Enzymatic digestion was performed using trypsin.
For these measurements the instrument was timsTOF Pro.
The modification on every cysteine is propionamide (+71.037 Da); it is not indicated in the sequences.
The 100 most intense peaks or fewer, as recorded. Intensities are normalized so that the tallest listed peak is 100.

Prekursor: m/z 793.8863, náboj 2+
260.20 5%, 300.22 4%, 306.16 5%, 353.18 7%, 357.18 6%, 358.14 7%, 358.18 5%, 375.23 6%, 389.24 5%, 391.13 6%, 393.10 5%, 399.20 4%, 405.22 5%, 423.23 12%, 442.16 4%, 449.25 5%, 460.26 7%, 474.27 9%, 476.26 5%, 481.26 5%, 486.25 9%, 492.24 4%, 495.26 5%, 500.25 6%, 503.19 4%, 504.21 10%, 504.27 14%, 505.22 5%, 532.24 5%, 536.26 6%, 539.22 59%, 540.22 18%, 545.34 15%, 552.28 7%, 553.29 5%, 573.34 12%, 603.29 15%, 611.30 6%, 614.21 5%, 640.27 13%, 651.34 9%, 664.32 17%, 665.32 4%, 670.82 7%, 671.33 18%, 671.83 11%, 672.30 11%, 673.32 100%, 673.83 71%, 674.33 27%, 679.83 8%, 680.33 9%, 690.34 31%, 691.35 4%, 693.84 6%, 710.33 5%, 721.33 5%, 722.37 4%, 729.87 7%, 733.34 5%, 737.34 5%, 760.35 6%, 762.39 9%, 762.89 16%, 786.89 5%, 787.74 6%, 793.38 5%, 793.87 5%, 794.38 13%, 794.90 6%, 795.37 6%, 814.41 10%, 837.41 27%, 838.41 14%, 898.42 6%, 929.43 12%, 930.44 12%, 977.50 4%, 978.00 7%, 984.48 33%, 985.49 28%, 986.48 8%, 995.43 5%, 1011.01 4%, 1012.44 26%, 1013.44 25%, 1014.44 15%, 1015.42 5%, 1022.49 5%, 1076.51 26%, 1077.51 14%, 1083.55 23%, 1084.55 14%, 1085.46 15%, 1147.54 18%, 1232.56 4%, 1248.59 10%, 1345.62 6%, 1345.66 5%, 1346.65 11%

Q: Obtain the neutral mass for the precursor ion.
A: Result 1585.758 Da; calc: (m/z − 1.00728) × 2.

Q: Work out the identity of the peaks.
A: 260.20 y2, 375.23 y3, 504.27 y4, 690.34 y5, 837.41 y6, 984.48 y7, 1083.55 y8, 679.83 y10++, 737.34 y11++, 357.18 b3, 504.21 b4, 603.29 b5, 486.25 y4-H2O, 673.32 y5-NH3, 670.82 y10-H2O++, 391.13 internal-DQM(ox), 505.22 b4 13C, 674.33 y5-NH3 13C, 680.33 y10++ 13C, 691.35 y5 13C, 838.41 y6 13C, 1084.55 y8 13C

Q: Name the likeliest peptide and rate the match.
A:
* LDQM(ox)VFFWEDIK (secure, 99%)
Likely co-fragmented peptide: ELPTAFDYVEFTR [z=2] - 814.41 y6, 1076.51 y8, 1147.54 y9, 1248.59 y10, 1345.66 y11